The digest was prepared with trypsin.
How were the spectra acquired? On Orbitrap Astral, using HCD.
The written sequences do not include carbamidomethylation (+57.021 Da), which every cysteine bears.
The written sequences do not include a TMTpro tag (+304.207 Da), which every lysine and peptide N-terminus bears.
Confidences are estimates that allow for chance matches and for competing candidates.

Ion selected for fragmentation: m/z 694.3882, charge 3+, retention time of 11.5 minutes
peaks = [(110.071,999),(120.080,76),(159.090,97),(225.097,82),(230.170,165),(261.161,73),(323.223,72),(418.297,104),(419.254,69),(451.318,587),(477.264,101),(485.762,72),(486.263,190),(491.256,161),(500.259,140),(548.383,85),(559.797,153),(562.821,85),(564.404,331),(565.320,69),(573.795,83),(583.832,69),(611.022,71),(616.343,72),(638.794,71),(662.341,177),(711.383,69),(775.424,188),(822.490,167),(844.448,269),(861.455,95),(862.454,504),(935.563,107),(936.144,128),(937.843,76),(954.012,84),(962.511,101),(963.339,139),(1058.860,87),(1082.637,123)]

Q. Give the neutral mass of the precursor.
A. Multiplying (m/z − 1.00728) by 3 gives a neutral mass of 2080.143 Da.

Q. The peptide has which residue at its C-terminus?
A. Lysine, symbol K.

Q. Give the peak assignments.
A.
imm H: 110.071
imm F: 120.080
internal SH: 225.097
internal FL: 261.161
b1: 419.254
y1: 451.318
b6-H2O^2: 491.256
b6^2: 500.259
y2: 564.404
b7^2: 573.795
b3: 662.341
b4: 775.424
y4: 822.490
b5-H2O: 844.448
b5: 862.454
y5: 935.563
y6: 1082.637

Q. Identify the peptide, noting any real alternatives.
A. NNELSHFLEEIK
Est. probability: 99%
Also possible: none found

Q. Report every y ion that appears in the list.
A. y1, y2, y4, y5 and y6.

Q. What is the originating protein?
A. Protein S100-B (S100B, P04271), residues 38 to 49.